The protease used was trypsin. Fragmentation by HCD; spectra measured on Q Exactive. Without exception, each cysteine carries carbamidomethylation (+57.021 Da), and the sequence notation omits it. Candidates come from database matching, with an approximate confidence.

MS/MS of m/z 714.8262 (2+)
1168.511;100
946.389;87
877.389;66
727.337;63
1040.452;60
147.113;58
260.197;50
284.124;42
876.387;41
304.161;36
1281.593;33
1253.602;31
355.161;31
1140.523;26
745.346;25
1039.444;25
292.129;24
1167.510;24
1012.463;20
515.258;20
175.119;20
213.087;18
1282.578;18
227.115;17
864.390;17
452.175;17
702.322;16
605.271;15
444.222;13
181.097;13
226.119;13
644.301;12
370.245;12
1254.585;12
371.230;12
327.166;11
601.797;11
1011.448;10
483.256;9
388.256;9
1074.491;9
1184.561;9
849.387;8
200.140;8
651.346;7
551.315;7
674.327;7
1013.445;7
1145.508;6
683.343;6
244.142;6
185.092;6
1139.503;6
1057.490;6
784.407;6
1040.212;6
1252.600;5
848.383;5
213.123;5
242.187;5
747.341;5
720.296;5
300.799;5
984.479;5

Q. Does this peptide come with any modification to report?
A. Yes, modified as follows: cyclisation to pyroglutamate on the N-terminus.

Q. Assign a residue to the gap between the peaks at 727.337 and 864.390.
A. The step is 137.053; histidine (H) has residue mass 137.059 and matches it.

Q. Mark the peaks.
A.
175.119 y1
304.161 y2
515.258 y4
727.337 y6
864.390 y7
601.797 y10^2
452.175 b4
702.322 b6
674.327 a6

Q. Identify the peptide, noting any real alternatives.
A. [-17.0265]-QDPQLHPDNPER
How sure: 0.99
Lower-ranked matches: n/a
Probable second peptide in the scan: SRAEAETMYQIK/2 at m/z 713.85, with y1 147.113, b2 244.142, y2 260.197, y3 388.256, b4 444.222, y4 551.315, b6 644.301, b7 745.346, b8 876.387, b9 1039.444, b10 1167.510